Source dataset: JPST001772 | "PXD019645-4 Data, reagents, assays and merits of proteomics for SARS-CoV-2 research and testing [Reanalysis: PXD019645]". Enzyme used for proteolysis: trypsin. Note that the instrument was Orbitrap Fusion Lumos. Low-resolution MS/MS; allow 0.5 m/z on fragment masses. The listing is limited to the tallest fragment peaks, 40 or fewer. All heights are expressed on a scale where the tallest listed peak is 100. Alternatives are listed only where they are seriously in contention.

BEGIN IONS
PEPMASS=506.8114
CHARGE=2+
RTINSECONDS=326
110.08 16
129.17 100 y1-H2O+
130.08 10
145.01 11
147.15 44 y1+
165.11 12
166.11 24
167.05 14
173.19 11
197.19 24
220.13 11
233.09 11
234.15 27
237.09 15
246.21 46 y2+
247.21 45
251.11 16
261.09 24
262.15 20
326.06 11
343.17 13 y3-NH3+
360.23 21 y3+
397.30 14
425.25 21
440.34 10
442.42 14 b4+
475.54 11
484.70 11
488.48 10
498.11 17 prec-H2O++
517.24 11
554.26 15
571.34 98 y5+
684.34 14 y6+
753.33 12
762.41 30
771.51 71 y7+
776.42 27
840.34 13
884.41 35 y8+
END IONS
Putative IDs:
1. KISIPNNVK, probability 0.99
Modified residues: none
Monoisotopic mass: 1011.6077 Da
Error: +0.6 ppm
Intensity explained: 49%
Backbone bonds with an ion: 7 of 8